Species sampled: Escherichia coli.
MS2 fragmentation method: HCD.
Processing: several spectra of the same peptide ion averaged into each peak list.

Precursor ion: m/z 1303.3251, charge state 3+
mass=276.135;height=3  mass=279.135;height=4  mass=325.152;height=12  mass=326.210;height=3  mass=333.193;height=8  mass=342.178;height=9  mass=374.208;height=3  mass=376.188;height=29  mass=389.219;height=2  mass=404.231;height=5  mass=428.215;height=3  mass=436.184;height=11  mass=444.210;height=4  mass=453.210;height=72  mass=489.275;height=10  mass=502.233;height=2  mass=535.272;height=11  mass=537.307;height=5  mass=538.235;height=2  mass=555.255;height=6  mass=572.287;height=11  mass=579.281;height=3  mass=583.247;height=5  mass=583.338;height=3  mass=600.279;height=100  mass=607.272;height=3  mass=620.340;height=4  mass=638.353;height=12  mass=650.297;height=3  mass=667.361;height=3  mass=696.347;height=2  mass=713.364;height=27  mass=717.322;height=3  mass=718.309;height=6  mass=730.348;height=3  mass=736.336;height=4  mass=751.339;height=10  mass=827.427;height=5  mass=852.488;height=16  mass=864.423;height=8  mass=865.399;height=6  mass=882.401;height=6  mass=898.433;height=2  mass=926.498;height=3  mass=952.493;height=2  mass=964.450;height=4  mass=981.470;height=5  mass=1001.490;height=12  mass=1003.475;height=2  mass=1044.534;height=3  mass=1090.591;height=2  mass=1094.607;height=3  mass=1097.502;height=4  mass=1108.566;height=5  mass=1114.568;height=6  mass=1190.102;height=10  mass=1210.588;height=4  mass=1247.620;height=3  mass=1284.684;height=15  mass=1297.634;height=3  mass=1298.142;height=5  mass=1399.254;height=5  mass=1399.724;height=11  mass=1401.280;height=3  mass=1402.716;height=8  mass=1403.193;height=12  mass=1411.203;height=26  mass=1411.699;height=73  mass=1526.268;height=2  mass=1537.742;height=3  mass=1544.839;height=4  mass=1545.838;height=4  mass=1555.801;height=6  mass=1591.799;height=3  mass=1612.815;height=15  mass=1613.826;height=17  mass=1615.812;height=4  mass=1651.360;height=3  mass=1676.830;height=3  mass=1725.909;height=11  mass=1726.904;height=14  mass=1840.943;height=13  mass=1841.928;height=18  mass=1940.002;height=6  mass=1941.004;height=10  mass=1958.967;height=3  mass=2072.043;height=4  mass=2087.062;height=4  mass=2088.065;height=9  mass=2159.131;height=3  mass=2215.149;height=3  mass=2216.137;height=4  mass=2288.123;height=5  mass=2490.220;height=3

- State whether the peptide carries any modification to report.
  Yes. Modification(s): oxidation on M3.

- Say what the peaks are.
  276.14 -> int(GAF); 333.19 -> y2; 404.23 -> y3; 444.21 -> int(NLTD); 535.27 -> y4; 650.30 -> y5; 751.34 -> y6; 864.42 -> y7; 1001.49 -> y8; 1114.57 -> y9; 1284.68 -> y11; 1297.63 -> y24^2; 1298.14 -> y24^2+i; 1399.72 -> y12; 1402.72 -> y26-NH3^2; 1411.20 -> y26^2; 1411.70 -> y26^2+i; 1555.80 -> y14; 1612.82 -> y15; 1613.83 -> y15+i; 1676.83 -> b15-NH3; 1725.91 -> y16; 1726.90 -> y16+i; 1840.94 -> y17; 1841.93 -> y17+i; 1940.00 -> y18; 1941.00 -> y18+i; 2087.06 -> y19; 2088.07 -> y19+i; 2215.15 -> y21; 2216.14 -> y21+i

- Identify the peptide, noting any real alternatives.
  {"EGM[+15.9949]EVKGIVKNLTDYGAFVDLGGVDGLLHITDMAWK": "99%"}

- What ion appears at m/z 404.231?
  mz=404.231; ion=y3; description=the last 3 residues (AWK), charge 1+

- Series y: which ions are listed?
  y2, y3, y4, y5, y6, y7, y8, y9, y11, y12, y14, y15, y16, y17, y18, y19, y21, y24 and y26.

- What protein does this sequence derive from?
  Small ribosomal subunit protein bS1 (rpsA, P0AG67), residues 191 to 226.